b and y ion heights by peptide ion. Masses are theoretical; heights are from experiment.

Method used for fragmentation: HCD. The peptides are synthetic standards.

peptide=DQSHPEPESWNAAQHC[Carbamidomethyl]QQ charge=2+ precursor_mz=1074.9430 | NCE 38
147.076 <14> y1
244.093 <44> b2
275.135 <11> y2
331.125 <20> b3
435.166 <38> y3
468.184 <100> b4
572.225 <98> y4
597.247 <13> b10²⁺
689.787 <12> b12²⁺
694.279 <50> b6
700.283 <14> y5
771.320 <18> y6
842.357 <17> y7
920.374 <23> b8
956.400 <12> y8
1007.406 <16> b9
1229.512 <11> y10
1307.529 <9> b11
1378.566 <10> b12
1455.607 <13> y12

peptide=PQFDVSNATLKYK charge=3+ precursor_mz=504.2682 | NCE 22
147.113 <7> y1
226.119 <42> b2
276.181 <2> y4²⁺
310.176 <12> y2
326.705 <14> y5²⁺
362.224 <11> y6²⁺
373.187 <6> b3
419.245 <16> y7²⁺
438.271 <9> y3
462.761 <14> y8²⁺
488.214 <29> b4
512.295 <23> y9²⁺
551.355 <24> y4
569.809 <10> y10²⁺
587.282 <30> b5
601.314 <1> b11²⁺
643.343 <100> y11²⁺
652.403 <41> y5
674.314 <12> b6
682.846 <6> b12²⁺
707.372 <26> y12²⁺
723.440 <18> y6
788.357 <15> b7
837.483 <10> y7
859.394 <5> b8
924.515 <4> y8
960.442 <1> b9
1073.526 <2> b10
1138.610 <1> y10

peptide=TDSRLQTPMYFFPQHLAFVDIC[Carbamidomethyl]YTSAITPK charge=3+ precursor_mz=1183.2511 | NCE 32
147.113 <15> y1
217.082 <3> b2
244.166 <100> y2
345.213 <57> y3
450.233 <4> b8²⁺
458.297 <8> y4
460.215 <4> b4
515.753 <4> b9²⁺
529.334 <8> y5
597.285 <19> b10²⁺
616.366 <11> y6
670.819 <16> b11²⁺
701.358 <10> b6
717.414 <11> y7
744.353 <13> b12²⁺
802.405 <31> b7
880.477 <8> y8
918.472 <13> y16²⁺
925.438 <54> b15²⁺
981.980 <39> b16²⁺
1017.499 <46> b17²⁺
1030.499 <18> b9
1031.027 <18> y18²⁺
1040.508 <21> y9
1091.033 <35> b18²⁺
1104.562 <8> y19²⁺
1140.567 <23> b19²⁺
1153.592 <19> y10
1193.562 <27> b10
1198.081 <50> b20²⁺
1254.623 <18> b21²⁺
1268.619 <28> y11
1334.638 <19> b22²⁺
1340.630 <37> b11
1367.688 <26> y12
1487.699 <76> b12
1514.756 <31> y13
1545.728 <9> b26²⁺
1585.793 <48> y14
1698.877 <14> y15
1712.810 <27> b14

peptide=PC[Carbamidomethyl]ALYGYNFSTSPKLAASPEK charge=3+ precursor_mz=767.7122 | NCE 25
147.113 <10> y1
258.091 <64> b2
329.128 <49> b3
373.208 <19> y3
442.212 <47> b4
460.240 <7> y4
470.777 <6> y9²⁺
514.293 <5> y10²⁺
564.817 <4> y11²⁺
605.275 <17> b5
608.333 <7> y12²⁺
662.297 <6> b6
681.867 <10> y13²⁺
738.888 <14> y14²⁺
820.420 <12> y15²⁺
848.931 <87> y16²⁺
921.448 <7> b17²⁺
930.462 <100> y17²⁺
939.403 <6> b8
940.546 <10> y9
964.964 <5> b18²⁺
987.004 <42> y18²⁺
1022.523 <66> y19²⁺
1102.538 <29> y20²⁺
1128.626 <7> y11
1215.658 <14> y12

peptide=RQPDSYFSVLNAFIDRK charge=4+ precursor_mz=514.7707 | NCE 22
147.113 <1> y1
152.111 <1> y2²⁺
191.614 <1> b3²⁺
249.127 <2> b4²⁺
285.167 <8> b2
292.643 <4> b5²⁺
303.214 <2> y2
359.213 <1> y9³⁺
374.175 <7> b6²⁺
375.219 <1> y6²⁺
388.224 <2> y10³⁺
418.241 <1> y3
432.240 <3> y7²⁺
437.247 <18> y11³⁺
447.709 <4> b7²⁺
488.782 <21> y8²⁺
491.225 <3> b8²⁺
491.601 <2> y12³⁺
497.247 <9> b4
531.325 <2> y4
538.317 <18> y9²⁺
581.833 <100> y10²⁺
584.279 <32> b5
591.305 <1> y15³⁺
655.367 <88> y11²⁺
678.393 <2> y5
736.898 <6> y12²⁺
747.342 <36> b6
780.414 <6> y13²⁺
863.473 <3> y7
894.410 <3> b7
976.557 <2> y8
981.442 <1> b8

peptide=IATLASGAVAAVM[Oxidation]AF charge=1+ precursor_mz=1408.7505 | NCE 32
166.086 <19> y1
185.128 <13> b2
286.176 <66> b3
384.159 <29> y3
399.260 <11> b4
470.297 <42> b5
614.351 <43> b7
685.388 <100> b8
784.456 <45> b9
855.493 <47> b10
926.531 <33> b11

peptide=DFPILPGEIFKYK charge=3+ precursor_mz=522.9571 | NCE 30
147.113 <4> y1
263.103 <19> b2
293.173 <3> y4²⁺
310.176 <11> y2
349.715 <5> y5²⁺
360.155 <1> b3
438.271 <7> y3
491.274 <75> y8²⁺
547.816 <43> y9²⁺
585.340 <25> y4
604.358 <5> y10²⁺
652.884 <29> y11²⁺
698.424 <8> y5
827.466 <2> y6
884.488 <11> y7
981.540 <100> y8
982.524 <56> b9
1094.625 <21> y9
1207.708 <2> y10

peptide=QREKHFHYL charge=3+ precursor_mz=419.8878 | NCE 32
132.102 <18> y1
285.167 <10> b2
295.165 <22> y2
340.185 <2> b5²⁺
358.679 <6> y5²⁺
413.720 <5> b6²⁺
414.210 <22> b3
422.727 <2> y6²⁺
432.224 <13> y3
482.249 <100> b7²⁺
542.305 <23> b4
563.781 <12> b8²⁺
579.293 <5> y4
679.363 <13> b5
716.352 <3> y5
826.432 <14> b6

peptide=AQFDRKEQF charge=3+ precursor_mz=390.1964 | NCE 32
166.086 <100> y1
200.103 <38> b2
294.145 <13> y2
354.195 <18> y5²⁺
411.709 <47> y6²⁺
438.222 <4> b7²⁺
485.243 <53> y7²⁺
549.272 <10> y8²⁺
551.282 <5> y4
707.383 <14> y5
822.410 <45> y6
969.479 <11> y7

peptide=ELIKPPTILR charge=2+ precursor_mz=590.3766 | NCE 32
175.119 <18> y1
243.134 <31> b2
288.203 <2> y2
348.724 <12> y6²⁺
356.218 <2> b3
412.771 <9> y7²⁺
599.388 <9> y5
678.419 <2> b6
696.440 <100> y6
824.535 <24> y7
937.619 <8> y8

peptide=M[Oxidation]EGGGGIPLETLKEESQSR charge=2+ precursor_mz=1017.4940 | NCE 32
175.119 <2> y1
262.151 <2> y2
277.085 <6> b2
334.107 <3> b3
390.210 <1> y3
391.128 <2> b4
448.150 <2> b5
477.242 <8> y4
505.171 <9> b6
606.284 <7> y5
618.255 <10> b7
708.870 <28> y12²⁺
735.327 <11> y6
765.412 <2> y13²⁺
793.923 <1> y14²⁺
822.434 <2> y15²⁺
828.392 <1> b9
850.944 <2> y16²⁺
863.422 <10> y7
879.455 <8> y17²⁺
943.976 <2> y18²⁺
957.435 <1> b10
976.506 <8> y8
1077.553 <14> y9
1206.596 <9> y10
1319.680 <5> y11
1416.733 <100> y12
1529.817 <2> y13
1557.746 <1> b15
1586.838 <2> y14
1643.860 <2> y15
1700.881 <2> y16
1757.903 <3> y17

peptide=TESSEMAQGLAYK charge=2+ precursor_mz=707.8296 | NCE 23
147.113 <20> y1
231.098 <94> b2
310.176 <21> y2
318.130 <27> b3
381.213 <32> y3
534.204 <10> b5
551.319 <30> y5
592.784 <11> y11²⁺
679.377 <35> y6
750.414 <52> y7
881.455 <57> y8
1010.498 <29> y9
1097.530 <31> y10
1184.562 <100> y11

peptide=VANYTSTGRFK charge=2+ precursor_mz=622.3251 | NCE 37
147.113 <3> y1
171.113 <37> b2
285.156 <36> b3
294.181 <5> y2
348.195 <2> y6²⁺
398.719 <4> y7²⁺
448.219 <2> b4
450.282 <2> y3
480.251 <9> y8²⁺
507.304 <12> y4
537.272 <4> y9²⁺
549.267 <2> b5
549.272 <2> b10²⁺
572.791 <4> y10²⁺
608.352 <21> y5
695.383 <72> y6
796.431 <100> y7
950.469 <1> b9
959.495 <36> y8
1073.537 <28> y9
1144.575 <12> y10

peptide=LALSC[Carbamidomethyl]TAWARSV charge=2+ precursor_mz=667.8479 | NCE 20
185.128 <30> b2
205.118 <6> y2
298.213 <14> b3
361.219 <17> y3
385.245 <24> b4
432.257 <30> y4
475.729 <8> y8²⁺
545.275 <12> b5
565.792 <16> b10²⁺
575.787 <100> y10²⁺
609.308 <18> b11²⁺
611.306 <15> y11²⁺
618.336 <34> y5
646.323 <5> b6
689.373 <23> y6
717.360 <8> b7
790.421 <40> y7
903.439 <8> b8
950.451 <48> y8
974.476 <8> b9
1037.483 <35> y9
1150.567 <20> y10
1221.604 <6> y11